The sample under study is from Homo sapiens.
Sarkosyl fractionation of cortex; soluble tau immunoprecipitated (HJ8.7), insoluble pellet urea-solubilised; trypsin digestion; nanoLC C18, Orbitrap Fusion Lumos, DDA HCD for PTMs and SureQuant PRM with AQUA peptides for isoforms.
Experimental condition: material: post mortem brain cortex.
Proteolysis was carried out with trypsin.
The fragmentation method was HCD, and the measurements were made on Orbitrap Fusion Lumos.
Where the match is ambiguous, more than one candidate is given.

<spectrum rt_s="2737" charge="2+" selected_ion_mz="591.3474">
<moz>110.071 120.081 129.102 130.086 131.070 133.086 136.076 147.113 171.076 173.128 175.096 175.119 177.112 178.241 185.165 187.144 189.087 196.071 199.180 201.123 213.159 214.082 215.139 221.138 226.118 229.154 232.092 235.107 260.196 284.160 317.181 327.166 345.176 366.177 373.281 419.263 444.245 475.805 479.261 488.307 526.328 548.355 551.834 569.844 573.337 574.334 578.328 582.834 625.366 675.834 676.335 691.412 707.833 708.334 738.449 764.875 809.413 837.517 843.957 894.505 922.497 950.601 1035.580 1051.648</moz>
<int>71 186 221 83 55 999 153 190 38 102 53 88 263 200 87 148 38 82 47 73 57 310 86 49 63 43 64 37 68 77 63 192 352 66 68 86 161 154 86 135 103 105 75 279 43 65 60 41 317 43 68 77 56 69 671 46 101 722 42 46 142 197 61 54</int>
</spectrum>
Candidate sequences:
1. [Carbamyl]-STLVLHDLLK [strong]
Chemical formula: C53H92N14O16 | Calculated monoisotopic mass: 1180.6816 Da | Cleavages seen: 9 of 9 | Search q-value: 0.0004 | Stretches of unproven order: none
Interpreted peaks: 110.07 immonium H, 129.10 y1-H2O, 130.09 y1-NH3, 147.11 y1, 185.17 internal-LV-CO, 187.14 internal-TL-CO, 213.16 internal-LV, 214.08 b2-H2O, 215.14 internal-TL, 232.09 b2, 260.20 y2, 317.18 a3, 327.17 b3-H2O, 345.18 b3, 366.18 internal-LHD, 373.28 y3, 419.26 y7++, 444.25 b4, 475.81 y8++, 479.26 internal-LHDL, 488.31 y4, 526.33 y9++, 582.83 parent-NH3++, 625.37 y5, 738.45 y6, 809.41 b7, 837.52 y7, 894.51 a8, 922.50 b8, 950.60 y8, 1035.58 b9, 1051.65 y9